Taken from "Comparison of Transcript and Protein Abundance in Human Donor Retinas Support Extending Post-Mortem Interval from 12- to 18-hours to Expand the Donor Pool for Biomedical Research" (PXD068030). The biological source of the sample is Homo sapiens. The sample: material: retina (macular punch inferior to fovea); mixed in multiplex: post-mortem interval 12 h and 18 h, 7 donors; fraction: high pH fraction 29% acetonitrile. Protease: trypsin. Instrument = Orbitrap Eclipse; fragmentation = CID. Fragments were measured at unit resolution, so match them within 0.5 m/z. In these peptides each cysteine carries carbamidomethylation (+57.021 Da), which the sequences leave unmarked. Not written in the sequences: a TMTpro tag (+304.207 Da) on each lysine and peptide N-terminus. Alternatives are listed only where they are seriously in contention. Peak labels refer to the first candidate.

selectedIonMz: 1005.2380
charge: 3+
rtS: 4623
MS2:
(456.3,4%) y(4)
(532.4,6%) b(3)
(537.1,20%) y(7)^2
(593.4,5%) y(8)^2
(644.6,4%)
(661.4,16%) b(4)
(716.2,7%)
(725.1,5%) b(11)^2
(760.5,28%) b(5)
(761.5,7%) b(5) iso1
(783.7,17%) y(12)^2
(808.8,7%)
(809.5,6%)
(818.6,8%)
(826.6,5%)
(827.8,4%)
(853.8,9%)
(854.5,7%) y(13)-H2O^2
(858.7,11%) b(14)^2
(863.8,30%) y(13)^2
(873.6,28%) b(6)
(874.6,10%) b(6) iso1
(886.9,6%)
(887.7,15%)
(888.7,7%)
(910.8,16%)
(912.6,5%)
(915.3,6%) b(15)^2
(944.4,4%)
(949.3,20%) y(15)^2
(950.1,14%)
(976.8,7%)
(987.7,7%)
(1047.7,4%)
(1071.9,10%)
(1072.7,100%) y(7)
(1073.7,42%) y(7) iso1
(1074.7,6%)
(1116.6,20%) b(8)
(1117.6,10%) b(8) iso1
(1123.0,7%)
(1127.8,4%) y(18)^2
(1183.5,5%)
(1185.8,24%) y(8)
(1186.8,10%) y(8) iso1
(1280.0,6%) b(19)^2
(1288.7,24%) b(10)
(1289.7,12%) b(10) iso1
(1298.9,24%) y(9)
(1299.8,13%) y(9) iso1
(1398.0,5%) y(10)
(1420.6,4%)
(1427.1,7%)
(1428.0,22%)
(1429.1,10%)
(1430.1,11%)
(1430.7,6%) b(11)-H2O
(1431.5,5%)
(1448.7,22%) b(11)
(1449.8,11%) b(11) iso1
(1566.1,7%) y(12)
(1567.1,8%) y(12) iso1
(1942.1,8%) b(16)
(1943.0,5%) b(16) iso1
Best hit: GVAEVLQDGDCPAVLIPSKPLAR (99%)
Chemical formula: C121[13C]14H227N31[15N]4O39S
Theoretical neutral mass: 3012.6927 Da
Error: -0.2 ppm
Backbone bonds with an ion: 12 of 22